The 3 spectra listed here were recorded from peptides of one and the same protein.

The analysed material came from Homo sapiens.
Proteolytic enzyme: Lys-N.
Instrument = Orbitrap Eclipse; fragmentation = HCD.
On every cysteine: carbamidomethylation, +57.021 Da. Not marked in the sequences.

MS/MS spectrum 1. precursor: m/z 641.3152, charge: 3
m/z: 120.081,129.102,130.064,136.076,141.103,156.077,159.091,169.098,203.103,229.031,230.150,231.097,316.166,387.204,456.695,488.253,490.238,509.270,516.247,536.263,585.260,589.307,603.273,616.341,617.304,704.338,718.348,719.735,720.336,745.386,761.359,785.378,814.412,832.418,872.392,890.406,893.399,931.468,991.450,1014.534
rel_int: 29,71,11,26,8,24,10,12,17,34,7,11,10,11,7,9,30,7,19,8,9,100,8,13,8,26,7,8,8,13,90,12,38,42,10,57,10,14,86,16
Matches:
  KTPAFAESVTEGDVRWE, 0.99
Assigned peaks: Imm-F at 120.081 | PA-CO internal at 141.103 | Imm-W at 159.091 | PA internal at 169.098 | TE-CO internal at 203.103 | b2 at 230.150 | TE internal at 231.097 | PAF internal at 316.166 | PAFA internal at 387.204 | y3 at 490.238 | PAFAE internal at 516.247 | y4 at 589.307 | PAFAES internal at 603.273 | b6 at 616.341 | y5 at 704.338 | b7 at 745.386 | y6 at 761.359 | b8-H2O at 814.412 | b8 at 832.418 | y7-H2O at 872.392 | y7 at 890.406 | y8 at 991.450 | b10-H2O at 1014.534

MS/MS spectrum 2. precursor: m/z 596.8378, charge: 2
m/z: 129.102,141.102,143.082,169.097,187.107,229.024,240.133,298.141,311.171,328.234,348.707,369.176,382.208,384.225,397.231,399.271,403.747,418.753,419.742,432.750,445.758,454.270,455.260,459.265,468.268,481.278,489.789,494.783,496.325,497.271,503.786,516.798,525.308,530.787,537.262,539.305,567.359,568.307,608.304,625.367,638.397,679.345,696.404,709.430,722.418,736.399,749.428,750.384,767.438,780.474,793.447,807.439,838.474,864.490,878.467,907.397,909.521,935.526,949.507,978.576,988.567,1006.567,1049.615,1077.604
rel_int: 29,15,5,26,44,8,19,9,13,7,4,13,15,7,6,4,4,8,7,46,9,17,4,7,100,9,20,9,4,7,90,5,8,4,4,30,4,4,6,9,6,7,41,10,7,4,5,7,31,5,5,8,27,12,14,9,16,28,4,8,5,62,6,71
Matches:
  KAKPAEAPAAAAP, 0.99
Assigned peaks: AA internal at 143.082 | y2-H2O at 169.097 | y2 at 187.107 | y3-H2O at 240.133 | PAE internal at 298.141 | y4-H2O at 311.171 | b3 at 328.234 | b7^2 at 348.707 | PAEA internal at 369.176 | PAAAA internal at 382.208 | b8^2 at 397.231 | b9^2 at 432.750 | b10-H2O^2 at 459.265 | b10^2 at 468.268 | b11-H2O^2 at 494.783 | b5 at 496.325 | y6 at 497.271 | b11^2 at 503.786 | b12-NH3^2 at 530.787 | PAEAPA internal at 537.262 | b12^2 at 539.305 | y7 at 568.307 | b6 at 625.367 | y8-H2O at 679.345 | b7 at 696.404 | y9-H2O at 750.384 | b9 at 864.490 | b10 at 935.526 | a11 at 978.576 | b11 at 1006.567 | a12 at 1049.615 | b12 at 1077.604

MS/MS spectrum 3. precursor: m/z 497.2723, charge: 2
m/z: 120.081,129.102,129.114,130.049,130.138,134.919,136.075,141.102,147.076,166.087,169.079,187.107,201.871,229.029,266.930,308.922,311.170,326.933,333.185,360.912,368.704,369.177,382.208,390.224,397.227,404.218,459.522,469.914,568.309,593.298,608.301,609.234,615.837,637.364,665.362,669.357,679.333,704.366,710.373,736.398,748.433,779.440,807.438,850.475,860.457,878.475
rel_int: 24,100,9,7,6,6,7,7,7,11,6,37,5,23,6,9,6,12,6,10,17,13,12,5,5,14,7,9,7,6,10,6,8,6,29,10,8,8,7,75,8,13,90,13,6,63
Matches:
  KPAEAPAAAAP, 0.99
Assigned peaks: y2 at 187.107 | y4-H2O at 311.170 | b7^2 at 333.185 | b8^2 at 368.704 | PAEA internal at 369.177 | PAAAA internal at 382.208 | b9^2 at 404.218 | y7 at 568.309 | a7 at 637.364 | b7 at 665.362 | y8-H2O at 679.333 | b8 at 736.398 | a9 at 779.440 | b9 at 807.438 | a10 at 850.475 | b10-H2O at 860.457 | b10 at 878.475

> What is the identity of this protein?
Dihydrolipoyllysine-residue succinyltransferase component of 2-oxoglutarate dehydrogenase complex, mitochondrial (DLST, P36957).

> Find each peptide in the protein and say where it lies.
KTPAFAESVTEGDVRWE (74-90), KAKPAEAPAAAAP (152-164), KPAEAPAAAAP (154-164).

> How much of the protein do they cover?
30 of 453 residues (7%).